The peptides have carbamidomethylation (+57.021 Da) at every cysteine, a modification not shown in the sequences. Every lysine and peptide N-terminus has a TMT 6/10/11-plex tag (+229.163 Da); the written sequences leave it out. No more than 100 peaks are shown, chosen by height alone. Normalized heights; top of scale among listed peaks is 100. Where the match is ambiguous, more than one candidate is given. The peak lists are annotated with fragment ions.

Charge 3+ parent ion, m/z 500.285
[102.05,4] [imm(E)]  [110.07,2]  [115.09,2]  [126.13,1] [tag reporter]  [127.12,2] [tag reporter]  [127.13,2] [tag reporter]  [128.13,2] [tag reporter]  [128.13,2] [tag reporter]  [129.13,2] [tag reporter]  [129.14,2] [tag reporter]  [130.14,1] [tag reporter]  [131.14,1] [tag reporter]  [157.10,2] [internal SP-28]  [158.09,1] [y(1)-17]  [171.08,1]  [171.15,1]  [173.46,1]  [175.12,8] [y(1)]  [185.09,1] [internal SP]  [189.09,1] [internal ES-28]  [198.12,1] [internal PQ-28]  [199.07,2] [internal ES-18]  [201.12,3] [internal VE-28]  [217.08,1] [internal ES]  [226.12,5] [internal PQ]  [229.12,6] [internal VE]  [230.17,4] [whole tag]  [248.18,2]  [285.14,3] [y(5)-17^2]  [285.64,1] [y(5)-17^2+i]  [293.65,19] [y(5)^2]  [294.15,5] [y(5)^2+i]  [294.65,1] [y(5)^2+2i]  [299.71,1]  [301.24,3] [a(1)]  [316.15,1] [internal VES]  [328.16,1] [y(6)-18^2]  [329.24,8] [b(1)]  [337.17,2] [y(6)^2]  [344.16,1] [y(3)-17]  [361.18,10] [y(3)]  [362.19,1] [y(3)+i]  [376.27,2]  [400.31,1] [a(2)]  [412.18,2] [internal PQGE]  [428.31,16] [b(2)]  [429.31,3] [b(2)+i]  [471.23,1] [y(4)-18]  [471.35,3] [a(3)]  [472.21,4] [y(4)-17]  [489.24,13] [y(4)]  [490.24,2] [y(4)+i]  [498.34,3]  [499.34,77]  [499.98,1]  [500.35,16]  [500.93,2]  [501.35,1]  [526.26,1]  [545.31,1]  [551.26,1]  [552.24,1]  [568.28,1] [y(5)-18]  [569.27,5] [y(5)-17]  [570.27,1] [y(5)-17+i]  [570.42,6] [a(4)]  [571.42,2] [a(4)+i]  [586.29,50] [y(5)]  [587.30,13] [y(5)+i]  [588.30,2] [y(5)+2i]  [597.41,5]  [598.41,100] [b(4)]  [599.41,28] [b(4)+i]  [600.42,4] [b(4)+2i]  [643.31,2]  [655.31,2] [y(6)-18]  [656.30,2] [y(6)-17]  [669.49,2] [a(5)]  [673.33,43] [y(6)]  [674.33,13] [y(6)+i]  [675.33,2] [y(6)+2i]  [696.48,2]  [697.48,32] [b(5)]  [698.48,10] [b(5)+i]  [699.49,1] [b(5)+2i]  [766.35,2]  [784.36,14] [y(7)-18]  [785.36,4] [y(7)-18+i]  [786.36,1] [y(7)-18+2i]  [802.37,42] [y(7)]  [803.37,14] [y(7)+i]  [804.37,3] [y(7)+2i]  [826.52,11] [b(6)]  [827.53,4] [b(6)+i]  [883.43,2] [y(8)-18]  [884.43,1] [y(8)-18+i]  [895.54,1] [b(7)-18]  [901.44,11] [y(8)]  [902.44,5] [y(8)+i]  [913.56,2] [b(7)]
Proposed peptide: VVAVVESPQGER, probability 0.99
Molecular formula: C62[13C]4H112N17[15N]O21
Calculated mass: 1497.8354 Da
Share of listed intensity explained: 82%
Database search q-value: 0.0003
Measured neutral mass: 1497.833 Da
Order not shown by the fragments: A3-V4, G10-E11

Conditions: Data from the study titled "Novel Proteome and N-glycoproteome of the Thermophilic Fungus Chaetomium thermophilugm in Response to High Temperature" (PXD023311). Organism(s): Thermochaetoides thermophila. Conditions of this sample: strain: CGMCC 3.17990; material: mycelium; medium: CCM medium; time: 3 days growth; temperature: 30, 50 and 55 °C mixed in one TMT set; fraction: 12. Proteolytic enzyme: trypsin. Recorded with HCD fragmentation (instrument: Q Exactive Plus).